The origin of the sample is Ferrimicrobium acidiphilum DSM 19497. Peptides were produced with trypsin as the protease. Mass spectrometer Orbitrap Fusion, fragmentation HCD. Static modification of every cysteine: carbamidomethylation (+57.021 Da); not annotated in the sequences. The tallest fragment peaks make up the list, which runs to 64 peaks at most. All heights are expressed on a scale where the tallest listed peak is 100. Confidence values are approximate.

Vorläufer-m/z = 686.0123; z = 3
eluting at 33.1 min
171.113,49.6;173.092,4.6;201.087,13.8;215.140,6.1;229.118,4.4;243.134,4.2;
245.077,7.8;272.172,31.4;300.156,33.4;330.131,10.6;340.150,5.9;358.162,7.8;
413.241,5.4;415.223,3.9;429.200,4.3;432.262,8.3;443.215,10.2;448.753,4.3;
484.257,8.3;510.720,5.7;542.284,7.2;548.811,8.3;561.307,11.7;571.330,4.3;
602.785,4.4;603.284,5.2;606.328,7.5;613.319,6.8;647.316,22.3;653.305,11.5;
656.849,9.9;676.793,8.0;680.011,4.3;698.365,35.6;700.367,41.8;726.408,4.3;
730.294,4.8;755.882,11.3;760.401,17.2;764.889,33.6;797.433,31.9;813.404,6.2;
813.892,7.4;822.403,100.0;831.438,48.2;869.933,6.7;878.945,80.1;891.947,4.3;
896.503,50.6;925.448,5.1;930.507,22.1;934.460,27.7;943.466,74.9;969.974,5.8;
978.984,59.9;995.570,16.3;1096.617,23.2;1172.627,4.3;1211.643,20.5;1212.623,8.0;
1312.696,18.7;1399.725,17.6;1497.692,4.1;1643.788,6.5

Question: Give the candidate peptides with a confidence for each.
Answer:
  VAELDQ[Deamidated]STDTVVVHEWVK (prob. 0.99)

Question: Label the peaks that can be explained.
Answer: 171.113 b2, 173.092 int. AE-28, 201.087 int. AE, 215.140 int. EL-28, 229.118 int. LD, 243.134 int. EL, 245.077 int. DQ[Deamidated], 300.156 b3, 340.150 int. ELD-18, 358.162 int. ELD, 413.241 b4, 415.223 int. DTVV, 429.200 int. AELD, 432.262 y3, 448.753 y7^2+, 548.811 y9^2+, 561.307 y4, 606.328 y10^2+, 656.849 y11^2+, 680.011 precursor-18^3+, 698.365 y5, 700.367 y12^2+, 755.882 y13-18^2+, 764.889 y13^2+, 797.433 y6, 813.404 y14-18^2+, 813.892 y14-17^2+, 822.403 y14^2+, 869.933 y15-18^2+, 878.945 y15^2+, 896.503 y7, 934.460 y16-18^2+, 943.466 y16^2+, 969.974 y17-18^2+, 978.984 y17^2+, 995.570 y8, 1096.617 y9, 1211.643 y10, 1312.696 y11, 1399.725 y12, 1643.788 y14

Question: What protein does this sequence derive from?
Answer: 2,3,4,5-tetrahydropyridine-2,6-dicarboxylate N-succinyltransferase (dapD, A0A0D8FWR3), residues 42 to 59.

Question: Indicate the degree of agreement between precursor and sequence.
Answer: The m/z calculates to 686.0126, so the error is -0.5 ppm.